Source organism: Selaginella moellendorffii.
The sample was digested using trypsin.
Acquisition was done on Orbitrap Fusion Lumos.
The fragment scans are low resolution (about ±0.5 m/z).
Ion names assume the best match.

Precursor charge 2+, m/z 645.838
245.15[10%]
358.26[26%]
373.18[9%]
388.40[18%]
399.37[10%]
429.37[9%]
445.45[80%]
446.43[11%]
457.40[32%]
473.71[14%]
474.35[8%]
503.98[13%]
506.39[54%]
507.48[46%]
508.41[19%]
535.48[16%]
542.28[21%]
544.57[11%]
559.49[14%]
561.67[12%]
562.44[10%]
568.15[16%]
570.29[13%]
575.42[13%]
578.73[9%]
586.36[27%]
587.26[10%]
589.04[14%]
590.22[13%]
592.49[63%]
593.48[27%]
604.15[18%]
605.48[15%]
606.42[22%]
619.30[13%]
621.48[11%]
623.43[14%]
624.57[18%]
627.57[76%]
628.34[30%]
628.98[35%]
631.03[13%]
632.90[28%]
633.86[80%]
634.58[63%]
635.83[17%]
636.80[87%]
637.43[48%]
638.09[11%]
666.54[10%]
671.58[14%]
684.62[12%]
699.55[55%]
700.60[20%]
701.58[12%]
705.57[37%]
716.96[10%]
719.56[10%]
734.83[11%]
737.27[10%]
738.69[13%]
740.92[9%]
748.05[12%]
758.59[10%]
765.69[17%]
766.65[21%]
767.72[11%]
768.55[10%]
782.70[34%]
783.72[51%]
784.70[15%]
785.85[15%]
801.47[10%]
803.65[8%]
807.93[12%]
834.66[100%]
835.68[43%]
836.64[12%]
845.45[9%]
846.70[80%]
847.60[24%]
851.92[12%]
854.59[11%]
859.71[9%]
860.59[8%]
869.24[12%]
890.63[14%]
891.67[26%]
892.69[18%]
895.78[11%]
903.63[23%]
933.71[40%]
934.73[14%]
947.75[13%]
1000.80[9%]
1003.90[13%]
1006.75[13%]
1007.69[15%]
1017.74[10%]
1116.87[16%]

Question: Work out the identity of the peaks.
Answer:
388.40 → y3 +NVR
445.45 → y4 +G
592.49 → y5 +F
705.57 → y6 +L
834.66 → y7 +E
933.71 → y8 +V
245.15 → b2 +DE
358.26 → b3 +L
457.40 → b4 +V
586.36 → b5 +E
699.55 → b6 +L
846.70 → b7 +F
903.63 → b8 +G
1017.74 → b9 +N
575.42 → y5-NH3
429.37 → a4
636.80 → parent-H2O²⁺
446.43 → y4 iso1
587.26 → b5 iso1
593.48 → y5 iso1
700.60 → b6 iso1
835.68 → y7 iso1
847.60 → b7 iso1
934.73 → y8 iso1

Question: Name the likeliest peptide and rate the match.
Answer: DELVELFGNVR
How sure: 0.99